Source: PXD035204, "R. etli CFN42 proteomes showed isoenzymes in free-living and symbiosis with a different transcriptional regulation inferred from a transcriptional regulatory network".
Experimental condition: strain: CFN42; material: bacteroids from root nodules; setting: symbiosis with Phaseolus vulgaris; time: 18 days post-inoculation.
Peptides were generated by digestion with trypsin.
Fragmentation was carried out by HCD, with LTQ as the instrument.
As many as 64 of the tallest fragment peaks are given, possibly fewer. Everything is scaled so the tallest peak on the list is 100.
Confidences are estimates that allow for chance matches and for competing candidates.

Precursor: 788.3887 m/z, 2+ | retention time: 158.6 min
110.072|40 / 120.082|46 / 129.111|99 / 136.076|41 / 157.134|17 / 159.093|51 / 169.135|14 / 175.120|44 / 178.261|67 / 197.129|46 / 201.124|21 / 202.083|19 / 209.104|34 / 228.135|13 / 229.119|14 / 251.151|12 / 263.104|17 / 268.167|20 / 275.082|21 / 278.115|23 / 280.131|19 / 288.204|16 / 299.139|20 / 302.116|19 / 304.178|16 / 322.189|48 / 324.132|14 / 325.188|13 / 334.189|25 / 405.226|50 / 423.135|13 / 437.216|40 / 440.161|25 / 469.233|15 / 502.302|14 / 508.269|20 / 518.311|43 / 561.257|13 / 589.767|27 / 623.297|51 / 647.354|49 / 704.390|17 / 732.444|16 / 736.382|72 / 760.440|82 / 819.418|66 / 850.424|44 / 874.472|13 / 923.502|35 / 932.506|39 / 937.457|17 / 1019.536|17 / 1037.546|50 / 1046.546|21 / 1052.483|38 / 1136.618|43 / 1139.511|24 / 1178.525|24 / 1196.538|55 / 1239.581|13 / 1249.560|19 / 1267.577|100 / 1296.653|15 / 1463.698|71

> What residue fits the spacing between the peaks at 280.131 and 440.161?
The match is cysteine (C) with carbamidomethylation: gap 160.030, residue mass 160.031.

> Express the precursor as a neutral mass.
1574.763 Da, i.e. (m/z − 1.00728) × 2.

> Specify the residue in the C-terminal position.
That is phenylalanine (F).

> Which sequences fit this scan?
HGELPIIYNVC(+57.02)NF
How sure: 99%

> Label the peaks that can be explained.
110.072 -> H immonium | 120.082 -> F immonium | 136.076 -> Y immonium | 263.104 -> y2-NH3 | 280.131 -> y2 | 324.132 -> b3 | 423.135 -> y3-NH3 | 437.216 -> b4 | 440.161 -> y3 | 647.354 -> b6 | 732.444 -> a7 | 760.440 -> b7 | 923.502 -> b8 | 1019.536 -> b9-H2O | 1037.546 -> b9 | 1136.618 -> b10 | 1296.653 -> b11